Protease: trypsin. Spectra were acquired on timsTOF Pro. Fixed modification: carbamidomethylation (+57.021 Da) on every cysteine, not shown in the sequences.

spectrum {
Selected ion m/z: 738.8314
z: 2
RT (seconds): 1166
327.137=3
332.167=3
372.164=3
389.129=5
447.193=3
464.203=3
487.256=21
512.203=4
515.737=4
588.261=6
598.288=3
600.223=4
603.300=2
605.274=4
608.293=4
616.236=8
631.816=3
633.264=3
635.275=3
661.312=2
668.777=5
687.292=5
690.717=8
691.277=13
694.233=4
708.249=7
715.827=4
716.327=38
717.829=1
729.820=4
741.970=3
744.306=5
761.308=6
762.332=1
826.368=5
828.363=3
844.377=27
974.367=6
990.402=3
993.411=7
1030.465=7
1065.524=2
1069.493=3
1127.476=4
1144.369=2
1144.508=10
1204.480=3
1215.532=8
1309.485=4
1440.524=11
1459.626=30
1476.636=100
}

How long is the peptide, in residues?
It contains 13 residues.

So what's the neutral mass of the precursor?
The expression (m/z − 1.00728) × 2 evaluates to 1475.648 Da.

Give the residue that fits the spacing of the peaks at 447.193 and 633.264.
Measured gap 186.071 versus residue mass 186.079: a match to tryptophan (W).

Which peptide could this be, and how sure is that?
NFANWQGGDPNTR - near certain

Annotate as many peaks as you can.
- int(ANW), 372.164
- b4+, 447.193
- y4+, 487.256
- y9++, 515.737
- b5-NH3+, 616.236
- b5+, 633.264
- y7+, 716.327
- precursor-H2O++, 729.820
- b6-NH3+, 744.306
- y8-H2O+, 826.368
- y8+, 844.377
- b9+, 990.402
- y9+, 1030.465
- y10-NH3+, 1127.476
- y10+, 1144.508
- y11+, 1215.532

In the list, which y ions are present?
y4, y7, y8, y9, y10 and y11.

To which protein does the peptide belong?
Tyrosinase copper-binding domain-containing protein (PDIGIT_LOCUS2998, A0A9W4U7S0), residues 314 to 326.